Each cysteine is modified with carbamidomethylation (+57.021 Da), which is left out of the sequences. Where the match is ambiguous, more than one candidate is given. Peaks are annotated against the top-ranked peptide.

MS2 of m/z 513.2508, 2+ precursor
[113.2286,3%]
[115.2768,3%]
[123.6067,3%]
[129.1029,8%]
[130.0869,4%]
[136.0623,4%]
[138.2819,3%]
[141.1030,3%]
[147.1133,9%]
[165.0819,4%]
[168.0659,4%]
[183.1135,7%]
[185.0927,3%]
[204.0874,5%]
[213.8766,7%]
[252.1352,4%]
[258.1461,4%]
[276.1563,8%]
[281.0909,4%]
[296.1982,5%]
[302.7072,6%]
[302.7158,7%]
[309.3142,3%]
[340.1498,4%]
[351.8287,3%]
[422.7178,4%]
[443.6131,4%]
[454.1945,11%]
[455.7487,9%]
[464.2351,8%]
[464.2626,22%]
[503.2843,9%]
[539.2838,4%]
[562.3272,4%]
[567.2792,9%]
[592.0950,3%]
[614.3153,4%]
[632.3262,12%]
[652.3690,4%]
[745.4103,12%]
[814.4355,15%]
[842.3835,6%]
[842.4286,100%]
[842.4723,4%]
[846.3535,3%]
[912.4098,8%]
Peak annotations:
* 147.1133 = y1
* 276.1563 = y2
* 503.2843 = y4
* 632.3262 = y5
* 745.4103 = y6
* 912.4098 = y7
* 281.0909 = b2
* 129.1029 = y1-H2O
* 130.0869 = y1-NH3
* 258.1461 = y2-H2O
* 614.3153 = y5-H2O
* 814.4355 = y7-H3PO4
* 183.1135 = b2-H3PO4
* 296.1982 = b3-H3PO4
* 539.2838 = b5-H3PO4
* 652.3690 = b6-H3PO4
* 464.2626 = precursor-H3PO4++
First choice: LS[Phospho]LENLEK
Probability: 99%
Elemental formula: C41H73N10O18P | Calculated monoisotopic mass: 1024.4842 Da | Precursor error: +2.8 ppm | Matched intensity: 37% | Bond coverage: 6 of 7 | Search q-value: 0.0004 | Protein: Phosphatidylinositide phosphatase SAC2 (INPP5F, Q9Y2H2) | Position in protein: 667-674 | Stretches of unproven order: N5-L6

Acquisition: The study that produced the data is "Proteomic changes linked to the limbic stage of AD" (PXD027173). The specimen is from Homo sapiens. Conditions of this sample: material: brain tissue, perirhinal cortex; clinical group: Alzheimer's disease (Braak stage III-IV); extract: Fe(III)-IMAC phosphopeptide enrichment. The protease here was trypsin. Acquired on Q Exactive HF with HCD.